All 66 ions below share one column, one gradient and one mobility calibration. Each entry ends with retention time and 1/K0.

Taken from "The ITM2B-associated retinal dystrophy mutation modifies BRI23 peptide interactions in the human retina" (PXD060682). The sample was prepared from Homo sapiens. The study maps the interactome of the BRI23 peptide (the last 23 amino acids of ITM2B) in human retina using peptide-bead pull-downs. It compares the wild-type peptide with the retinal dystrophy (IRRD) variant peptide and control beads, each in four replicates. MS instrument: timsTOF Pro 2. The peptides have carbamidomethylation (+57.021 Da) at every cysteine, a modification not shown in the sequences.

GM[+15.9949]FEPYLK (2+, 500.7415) RT 28.9 min; 1/K0 = 0.859
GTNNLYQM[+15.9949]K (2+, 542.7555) RT 14.1 min; 1/K0 = 0.867
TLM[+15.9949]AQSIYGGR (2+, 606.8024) RT 21.8 min; 1/K0 = 0.915
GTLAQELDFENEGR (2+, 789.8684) RT 31.0 min; 1/K0 = 1.056
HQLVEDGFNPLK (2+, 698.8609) RT 24.8 min; 1/K0 = 1.011
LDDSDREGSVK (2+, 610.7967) RT 5.6 min; 1/K0 = 0.894
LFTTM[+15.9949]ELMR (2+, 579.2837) RT 33.8 min; 1/K0 = 0.905
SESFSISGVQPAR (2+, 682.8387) RT 23.1 min; 1/K0 = 0.974
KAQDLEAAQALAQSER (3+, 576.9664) RT 20.4 min; 1/K0 = 0.892
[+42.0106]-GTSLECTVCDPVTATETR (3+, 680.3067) RT 31.8 min; 1/K0 = 0.869
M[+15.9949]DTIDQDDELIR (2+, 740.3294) RT 24.4 min; 1/K0 = 1.005
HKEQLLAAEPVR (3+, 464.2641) RT 12.7 min; 1/K0 = 0.816
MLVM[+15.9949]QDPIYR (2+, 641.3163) RT 30.1 min; 1/K0 = 0.946
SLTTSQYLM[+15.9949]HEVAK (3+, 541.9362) RT 25.6 min; 1/K0 = 0.822
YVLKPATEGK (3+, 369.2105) RT 10.2 min; 1/K0 = 0.759
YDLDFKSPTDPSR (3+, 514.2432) RT 23.2 min; 1/K0 = 0.815
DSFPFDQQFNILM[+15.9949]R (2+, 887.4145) RT 41.4 min; 1/K0 = 1.117
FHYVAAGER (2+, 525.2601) RT 10.5 min; 1/K0 = 0.854
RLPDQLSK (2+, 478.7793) RT 10.4 min; 1/K0 = 0.830
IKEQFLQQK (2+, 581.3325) RT 13.0 min; 1/K0 = 0.918
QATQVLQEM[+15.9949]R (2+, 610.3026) RT 18.9 min; 1/K0 = 0.908
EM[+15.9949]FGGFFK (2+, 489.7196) RT 35.3 min; 1/K0 = 0.796
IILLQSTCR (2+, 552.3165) RT 27.9 min; 1/K0 = 0.875
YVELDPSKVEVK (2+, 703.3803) RT 22.2 min; 1/K0 = 1.035
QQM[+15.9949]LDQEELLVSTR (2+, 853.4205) RT 30.9 min; 1/K0 = 1.089
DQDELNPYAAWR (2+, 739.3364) RT 30.7 min; 1/K0 = 1.002
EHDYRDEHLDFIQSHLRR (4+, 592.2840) RT 22.2 min; 1/K0 = 0.838
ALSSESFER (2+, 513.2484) RT 14.0 min; 1/K0 = 0.839
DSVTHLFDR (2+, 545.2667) RT 22.3 min; 1/K0 = 0.879
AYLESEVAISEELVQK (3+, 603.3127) RT 35.7 min; 1/K0 = 0.893
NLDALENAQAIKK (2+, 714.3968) RT 19.5 min; 1/K0 = 1.023
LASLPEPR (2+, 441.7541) RT 16.7 min; 1/K0 = 0.775
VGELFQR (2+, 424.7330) RT 17.6 min; 1/K0 = 0.770
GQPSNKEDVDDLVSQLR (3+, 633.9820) RT 29.7 min; 1/K0 = 0.912
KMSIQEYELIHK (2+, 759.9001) RT 21.3 min; 1/K0 = 1.041
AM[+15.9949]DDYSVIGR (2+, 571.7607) RT 20.6 min; 1/K0 = 0.887
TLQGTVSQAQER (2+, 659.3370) RT 11.1 min; 1/K0 = 0.961
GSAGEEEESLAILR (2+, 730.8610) RT 28.7 min; 1/K0 = 1.010
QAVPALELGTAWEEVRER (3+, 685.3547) RT 37.5 min; 1/K0 = 0.997
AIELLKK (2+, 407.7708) RT 15.3 min; 1/K0 = 0.768
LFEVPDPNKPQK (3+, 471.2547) RT 20.8 min; 1/K0 = 0.770
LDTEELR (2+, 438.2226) RT 12.9 min; 1/K0 = 0.808
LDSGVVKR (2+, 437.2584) RT 7.0 min; 1/K0 = 0.803
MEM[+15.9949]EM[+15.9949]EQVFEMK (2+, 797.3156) RT 36.4 min; 1/K0 = 1.059
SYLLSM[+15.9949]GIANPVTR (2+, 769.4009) RT 30.4 min; 1/K0 = 1.035
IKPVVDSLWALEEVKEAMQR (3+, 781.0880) RT 42.1 min; 1/K0 = 1.057
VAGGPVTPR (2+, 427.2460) RT 8.3 min; 1/K0 = 0.760
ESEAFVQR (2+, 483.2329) RT 10.6 min; 1/K0 = 0.814
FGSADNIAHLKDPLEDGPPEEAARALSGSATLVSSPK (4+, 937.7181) RT 37.3 min; 1/K0 = 1.155
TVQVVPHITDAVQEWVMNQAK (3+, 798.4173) RT 41.7 min; 1/K0 = 1.079
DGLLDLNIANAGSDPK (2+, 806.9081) RT 35.3 min; 1/K0 = 1.118
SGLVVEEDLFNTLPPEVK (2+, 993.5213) RT 41.5 min; 1/K0 = 1.195
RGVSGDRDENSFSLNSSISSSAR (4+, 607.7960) RT 18.3 min; 1/K0 = 0.916
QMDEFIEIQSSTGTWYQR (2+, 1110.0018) RT 42.0 min; 1/K0 = 1.236
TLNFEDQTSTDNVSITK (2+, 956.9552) RT 24.5 min; 1/K0 = 1.144
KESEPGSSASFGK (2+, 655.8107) RT 7.6 min; 1/K0 = 0.918
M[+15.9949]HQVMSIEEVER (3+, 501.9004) RT 18.0 min; 1/K0 = 0.771
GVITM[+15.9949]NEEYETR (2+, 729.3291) RT 19.6 min; 1/K0 = 1.005
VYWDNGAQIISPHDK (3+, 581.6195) RT 25.8 min; 1/K0 = 0.881
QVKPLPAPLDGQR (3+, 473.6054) RT 18.0 min; 1/K0 = 0.819
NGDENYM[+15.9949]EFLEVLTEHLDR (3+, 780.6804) RT 42.4 min; 1/K0 = 0.995
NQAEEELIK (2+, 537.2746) RT 14.7 min; 1/K0 = 0.867
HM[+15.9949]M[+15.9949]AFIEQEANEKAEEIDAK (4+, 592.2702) RT 30.6 min; 1/K0 = 0.846
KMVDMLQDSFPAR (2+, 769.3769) RT 28.9 min; 1/K0 = 1.045
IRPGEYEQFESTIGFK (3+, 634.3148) RT 31.6 min; 1/K0 = 0.833
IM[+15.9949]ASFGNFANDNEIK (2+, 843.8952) RT 31.8 min; 1/K0 = 1.083